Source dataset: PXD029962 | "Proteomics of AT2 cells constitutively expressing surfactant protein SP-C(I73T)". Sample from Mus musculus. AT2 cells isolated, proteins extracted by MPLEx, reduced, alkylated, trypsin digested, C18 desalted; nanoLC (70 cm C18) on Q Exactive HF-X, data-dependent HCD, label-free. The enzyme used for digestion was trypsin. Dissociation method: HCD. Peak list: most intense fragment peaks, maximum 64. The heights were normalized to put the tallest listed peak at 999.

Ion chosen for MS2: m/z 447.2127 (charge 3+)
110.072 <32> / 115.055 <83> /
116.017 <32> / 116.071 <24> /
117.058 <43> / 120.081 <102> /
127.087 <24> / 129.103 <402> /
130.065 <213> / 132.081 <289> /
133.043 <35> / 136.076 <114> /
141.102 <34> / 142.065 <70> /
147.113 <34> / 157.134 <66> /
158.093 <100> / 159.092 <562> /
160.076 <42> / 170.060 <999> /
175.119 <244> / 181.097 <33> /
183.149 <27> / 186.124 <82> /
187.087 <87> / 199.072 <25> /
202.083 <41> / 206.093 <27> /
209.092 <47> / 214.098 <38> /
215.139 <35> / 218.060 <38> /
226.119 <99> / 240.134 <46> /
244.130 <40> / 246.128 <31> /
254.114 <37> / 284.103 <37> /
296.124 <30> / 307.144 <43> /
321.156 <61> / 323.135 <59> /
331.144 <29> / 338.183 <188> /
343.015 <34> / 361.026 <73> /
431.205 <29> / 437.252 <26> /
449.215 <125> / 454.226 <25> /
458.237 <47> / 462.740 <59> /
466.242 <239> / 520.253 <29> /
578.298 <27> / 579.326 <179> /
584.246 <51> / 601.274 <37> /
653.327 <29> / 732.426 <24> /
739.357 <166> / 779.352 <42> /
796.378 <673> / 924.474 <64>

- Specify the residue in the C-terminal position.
  Arginine (R)

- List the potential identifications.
  WNDKGC(+57.02)LQYR 0.99

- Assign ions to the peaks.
  y1 at 175.119; y2 at 338.183; y3 at 466.242; y4 at 579.326; y5 at 739.357; y6 at 796.378; y7 at 924.474; y7 2+ at 462.740; y8 2+ at 520.253; b5 at 601.274; y1-NH3 at 158.093; y2-NH3 at 321.156; y3-NH3 at 449.215; y6-NH3 at 779.352; y7-NH3 2+ at 454.226; b2-NH3 at 284.103; b5-NH3 at 584.246; internal KG at 186.124; internal GC(+57.02) at 218.060; internal DK at 244.130; internal GC(+57.02)L at 331.144; C(cam) immonium at 133.043; Y immonium at 136.076; W immonium at 159.092